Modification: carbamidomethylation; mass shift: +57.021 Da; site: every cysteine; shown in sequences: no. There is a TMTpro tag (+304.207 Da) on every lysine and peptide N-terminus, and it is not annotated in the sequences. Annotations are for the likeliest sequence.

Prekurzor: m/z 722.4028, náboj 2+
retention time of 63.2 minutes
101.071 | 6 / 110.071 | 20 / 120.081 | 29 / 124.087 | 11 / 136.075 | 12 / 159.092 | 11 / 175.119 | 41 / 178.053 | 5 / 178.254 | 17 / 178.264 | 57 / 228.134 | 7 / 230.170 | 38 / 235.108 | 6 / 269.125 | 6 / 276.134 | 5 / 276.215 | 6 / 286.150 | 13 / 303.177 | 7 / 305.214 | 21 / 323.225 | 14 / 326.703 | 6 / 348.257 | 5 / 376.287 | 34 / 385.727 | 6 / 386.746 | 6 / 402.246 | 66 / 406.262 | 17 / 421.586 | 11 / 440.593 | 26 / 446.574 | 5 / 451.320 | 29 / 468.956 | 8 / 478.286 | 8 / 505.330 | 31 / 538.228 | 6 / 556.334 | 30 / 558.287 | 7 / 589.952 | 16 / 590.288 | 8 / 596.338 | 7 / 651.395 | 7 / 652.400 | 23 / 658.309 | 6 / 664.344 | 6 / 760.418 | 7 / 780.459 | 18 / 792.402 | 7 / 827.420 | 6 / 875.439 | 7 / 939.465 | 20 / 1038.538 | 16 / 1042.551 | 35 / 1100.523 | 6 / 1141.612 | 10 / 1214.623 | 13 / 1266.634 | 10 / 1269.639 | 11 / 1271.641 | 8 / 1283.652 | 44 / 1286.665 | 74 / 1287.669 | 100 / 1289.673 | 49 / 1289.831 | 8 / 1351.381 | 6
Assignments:
175.119	y1
303.177	y2
402.246	y3
664.344	y5
792.402	y6
939.465	y7
1038.538	y8
406.262	b1
505.330	b2
652.400	b3
780.459	b4
1042.551	b6
1141.612	b7
286.150	y2-NH3
538.228	internal FQFD
101.071	imm(Q)
120.081	imm(F)
305.214	whole tag
Sequences that fit:
- TVFQFDVQR, probability 99%
Monoisotopic mass: 1442.7843 Da
Share of listed intensity explained: 32%
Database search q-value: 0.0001
Protein's organism: Mus musculus
Residues whose order the peaks leave open: F5-D6

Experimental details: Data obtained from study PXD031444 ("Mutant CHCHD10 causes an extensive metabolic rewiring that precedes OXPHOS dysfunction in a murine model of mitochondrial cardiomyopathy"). The sample comes from Mus musculus. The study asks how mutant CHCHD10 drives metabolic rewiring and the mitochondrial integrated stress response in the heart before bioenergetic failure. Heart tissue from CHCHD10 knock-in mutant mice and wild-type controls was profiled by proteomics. Protease: trypsin. Note that the data were acquired on Orbitrap Fusion Lumos with HCD fragmentation.